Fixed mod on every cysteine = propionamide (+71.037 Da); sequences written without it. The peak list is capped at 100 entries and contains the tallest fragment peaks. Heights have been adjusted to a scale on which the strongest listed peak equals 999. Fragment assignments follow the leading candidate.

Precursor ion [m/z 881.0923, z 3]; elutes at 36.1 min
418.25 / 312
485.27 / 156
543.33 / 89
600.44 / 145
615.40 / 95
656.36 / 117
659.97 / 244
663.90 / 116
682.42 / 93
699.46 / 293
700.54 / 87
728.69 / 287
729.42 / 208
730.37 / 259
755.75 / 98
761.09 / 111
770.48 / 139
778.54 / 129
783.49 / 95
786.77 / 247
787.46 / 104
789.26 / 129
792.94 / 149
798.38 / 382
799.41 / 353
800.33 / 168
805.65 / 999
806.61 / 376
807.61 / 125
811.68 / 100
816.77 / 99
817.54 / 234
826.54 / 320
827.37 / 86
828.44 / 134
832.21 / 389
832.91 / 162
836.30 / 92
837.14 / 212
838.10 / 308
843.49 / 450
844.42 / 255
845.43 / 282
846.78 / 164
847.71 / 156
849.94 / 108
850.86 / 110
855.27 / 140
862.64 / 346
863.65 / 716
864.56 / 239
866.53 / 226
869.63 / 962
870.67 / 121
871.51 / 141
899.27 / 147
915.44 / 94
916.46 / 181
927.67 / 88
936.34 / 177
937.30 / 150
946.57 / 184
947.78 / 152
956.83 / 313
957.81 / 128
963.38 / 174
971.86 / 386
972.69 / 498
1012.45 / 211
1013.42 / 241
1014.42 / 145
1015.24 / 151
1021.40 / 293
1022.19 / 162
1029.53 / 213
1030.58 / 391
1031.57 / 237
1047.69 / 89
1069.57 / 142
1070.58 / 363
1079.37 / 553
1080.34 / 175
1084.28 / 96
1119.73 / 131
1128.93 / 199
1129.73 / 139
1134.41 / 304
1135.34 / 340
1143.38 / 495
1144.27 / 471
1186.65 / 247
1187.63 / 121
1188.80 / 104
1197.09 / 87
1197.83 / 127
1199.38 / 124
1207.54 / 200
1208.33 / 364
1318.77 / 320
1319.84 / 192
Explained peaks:
y6	615.40
y7	729.42
y9	915.44
y10	1030.58
y15²⁺	786.77
y16²⁺	836.30
y18²⁺	936.34
y19²⁺	971.86
y20²⁺	1021.40
y21²⁺	1079.37
y22²⁺	1143.38
y23²⁺	1207.54
y23³⁺	805.65
y24³⁺	843.49
b4	485.27
b5	600.44
b6	699.46
b7	770.48
b10	1069.57
b12²⁺	663.90
b13²⁺	728.69
b18²⁺	956.83
b23²⁺	1197.09
b24³⁺	832.21
b6+i	700.54
y10+i	1031.57
Best match: INKEDVAISVKEEGVN[Deamidated]ADNSAAHTE
Certainty: low
Other possibilities: INKEDVAISVKEEGVNADN[Deamidated]SAAHTE (low)
The doubt is over which residue is modified.
Precursor neutral mass: 2640.255 Da

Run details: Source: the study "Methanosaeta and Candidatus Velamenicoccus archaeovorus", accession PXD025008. Conditions of this sample: run type: fraction series; organism: Methanosaeta and Candidatus Velamenicoccus archaeovorus (enrichment culture); material: cells; medium: methanogenic medium with limonene as carbon source; extract: 10 000 S pellet (10kS cells); fraction: gel slice 02. Enzyme used for proteolysis: trypsin. Note that the data were acquired on LTQ Orbitrap Velos with CID fragmentation. Fragment masses are of low resolution, good to about 0.5 m/z.